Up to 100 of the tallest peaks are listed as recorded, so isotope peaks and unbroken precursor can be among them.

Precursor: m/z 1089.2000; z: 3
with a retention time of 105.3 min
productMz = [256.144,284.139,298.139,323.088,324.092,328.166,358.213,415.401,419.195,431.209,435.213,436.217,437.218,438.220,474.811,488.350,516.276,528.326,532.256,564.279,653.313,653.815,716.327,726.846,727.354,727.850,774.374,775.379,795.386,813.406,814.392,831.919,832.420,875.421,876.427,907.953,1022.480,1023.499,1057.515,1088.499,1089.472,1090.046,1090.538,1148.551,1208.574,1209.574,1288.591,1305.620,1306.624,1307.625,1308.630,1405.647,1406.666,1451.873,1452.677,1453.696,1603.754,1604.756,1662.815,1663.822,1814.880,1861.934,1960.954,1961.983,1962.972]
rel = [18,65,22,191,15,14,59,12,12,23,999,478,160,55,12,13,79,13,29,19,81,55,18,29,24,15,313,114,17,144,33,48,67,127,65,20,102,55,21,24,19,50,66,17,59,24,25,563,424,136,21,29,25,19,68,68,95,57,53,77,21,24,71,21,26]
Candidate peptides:
1) KQTSAPAEPFSSSSPTPLFPWFTPGSQTER (90%)
Mods: none | Molecular formula: C148H217N37O47 | Precursor mass error: +1.7 ppm | Explained intensity: 57% | Cleavages seen: 12 of 29 | From protein: Histone-lysine N-methyltransferase 2A (KMT2A, Q03164) | Protein's organism: Homo sapiens | Precursor neutral mass: 3264.578 Da
What each peak is: 774.374 is y7, 875.421 is y8 +T, 1022.480 is y9 +F, 1208.574 is y10 +W, 1305.620 is y11 +P, 653.313 is y11^2, 1452.677 is y12 +F, 726.846 is y12^2, 1662.815 is y14 +PL, 831.919 is y14^2, 358.213 is b3 +KQT, 516.276 is b5 +SA, 813.406 is b8 +PAE, 1057.515 is b10 +PF, 1405.647 is b14, 1603.754 is b16 +PT, 1960.954 is b19 +PLF, 1288.591 is y11-NH3, 795.386 is b8-H2O, 564.279 is b11-NH3^2, 256.144 is PW-CO internal, 284.139 is PW internal, 298.139 is PAE internal, 431.209 is FPW internal, 532.256 is PWFT internal, 653.815 is y11^2 isotope, 727.354 is y12^2 isotope, 727.850 is y12^2 2nd isotope, 775.379 is y7 isotope, 832.420 is y14^2 isotope, 876.427 is y8 isotope, 1209.574 is y10 isotope, 1306.624 is y11 isotope, 1307.625 is y11 2nd isotope, 1308.630 is y11 3rd isotope, 1604.756 is b16 isotope, 1663.822 is y14 isotope

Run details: The biological material was derived from Homo sapiens. The sample: method: label-free. Protease: trypsin. Peptides were fragmented with HCD.